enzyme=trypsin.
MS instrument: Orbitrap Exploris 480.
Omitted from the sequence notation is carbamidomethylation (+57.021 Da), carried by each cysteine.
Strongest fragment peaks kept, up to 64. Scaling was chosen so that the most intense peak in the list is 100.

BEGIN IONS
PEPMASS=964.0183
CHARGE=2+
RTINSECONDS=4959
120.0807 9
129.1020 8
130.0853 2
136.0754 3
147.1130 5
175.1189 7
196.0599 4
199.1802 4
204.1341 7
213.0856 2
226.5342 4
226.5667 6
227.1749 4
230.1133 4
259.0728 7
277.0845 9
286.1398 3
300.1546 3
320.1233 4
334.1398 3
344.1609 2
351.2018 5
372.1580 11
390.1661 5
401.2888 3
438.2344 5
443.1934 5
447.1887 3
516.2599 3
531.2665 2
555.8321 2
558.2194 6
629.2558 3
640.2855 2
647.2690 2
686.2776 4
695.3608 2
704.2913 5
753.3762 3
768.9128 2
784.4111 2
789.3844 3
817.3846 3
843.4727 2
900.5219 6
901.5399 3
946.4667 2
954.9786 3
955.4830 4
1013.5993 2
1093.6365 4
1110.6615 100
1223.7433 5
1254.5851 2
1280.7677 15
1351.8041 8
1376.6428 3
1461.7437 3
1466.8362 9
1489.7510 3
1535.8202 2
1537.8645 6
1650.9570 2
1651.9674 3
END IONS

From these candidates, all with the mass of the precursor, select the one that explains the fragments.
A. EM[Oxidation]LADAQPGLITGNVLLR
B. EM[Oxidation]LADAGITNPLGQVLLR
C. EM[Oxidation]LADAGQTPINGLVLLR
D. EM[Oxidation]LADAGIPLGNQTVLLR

Answer: D
Series b and y, matched ions: 10 for A, 15 for B, 12 for C and 17 for D.

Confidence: secure
Ion assignments: {"y1": 175.1189, "y3": 401.2888, "y8": 900.5219, "y9": 1013.5993, "y10": 1110.6615, "y10^2+": 555.8321, "y11": 1223.7433, "y12": 1280.7677, "y13": 1351.8041, "y14": 1466.8362, "y15": 1537.8645, "y16": 1650.9570, "b2": 277.0845, "b3": 390.1661, "b6": 647.2690, "b7": 704.2913, "b8": 817.3846, "y10-NH3": 1093.6365, "b2-CH4SO": 213.0856, "b2-H2O": 259.0728, "b3-H2O": 372.1580, "b4-H2O": 443.1934, "b5-H2O": 558.2194, "b6-H2O": 629.2558, "b7-H2O": 686.2776, "b8-CH4SO": 753.3762, "a8": 789.3844, "LL-CO internal": 199.1802, "LL internal": 227.1749, "QT internal": 230.1133, "LAD internal": 300.1546, "M[Oxidation]LAD internal": 447.1887, "y16 isotope": 1651.9674}